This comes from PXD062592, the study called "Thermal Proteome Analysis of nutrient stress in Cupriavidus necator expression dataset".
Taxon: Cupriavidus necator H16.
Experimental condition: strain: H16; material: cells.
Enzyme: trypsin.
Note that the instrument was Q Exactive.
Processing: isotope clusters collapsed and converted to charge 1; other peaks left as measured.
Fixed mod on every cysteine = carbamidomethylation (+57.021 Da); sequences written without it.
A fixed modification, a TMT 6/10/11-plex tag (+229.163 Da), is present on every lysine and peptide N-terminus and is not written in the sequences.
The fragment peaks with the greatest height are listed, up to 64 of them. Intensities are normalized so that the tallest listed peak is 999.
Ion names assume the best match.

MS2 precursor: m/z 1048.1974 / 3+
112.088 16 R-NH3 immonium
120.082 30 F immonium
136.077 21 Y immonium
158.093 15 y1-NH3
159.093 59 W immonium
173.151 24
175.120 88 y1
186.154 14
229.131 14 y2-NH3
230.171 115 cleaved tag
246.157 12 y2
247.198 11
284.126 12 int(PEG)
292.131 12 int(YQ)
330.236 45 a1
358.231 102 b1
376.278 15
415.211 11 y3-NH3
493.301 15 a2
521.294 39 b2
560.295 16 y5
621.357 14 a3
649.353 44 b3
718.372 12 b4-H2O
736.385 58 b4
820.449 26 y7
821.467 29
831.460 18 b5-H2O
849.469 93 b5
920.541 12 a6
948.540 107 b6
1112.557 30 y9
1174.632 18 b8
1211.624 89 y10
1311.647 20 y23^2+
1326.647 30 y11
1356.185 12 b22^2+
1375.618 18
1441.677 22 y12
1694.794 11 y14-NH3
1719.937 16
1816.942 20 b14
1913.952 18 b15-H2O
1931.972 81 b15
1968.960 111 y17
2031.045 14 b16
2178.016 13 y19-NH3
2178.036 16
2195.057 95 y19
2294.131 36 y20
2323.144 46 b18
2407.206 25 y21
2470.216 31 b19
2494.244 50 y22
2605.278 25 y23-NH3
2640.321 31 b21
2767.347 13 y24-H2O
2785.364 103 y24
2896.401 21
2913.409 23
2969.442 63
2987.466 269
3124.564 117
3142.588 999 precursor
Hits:
- QYQSLVPEGSINRDDVYEFLGAWAR | 0.99
Mods: only the fixed ones; Formula: C139[13C]4H213N36[15N]O43; Calculated mass: 3141.5723 Da; Precursor error: -0.6 ppm; Cleavages seen: 18 of 24; Source protein: DUF2950 domain-containing protein (H16_B2075, Q0JZG7)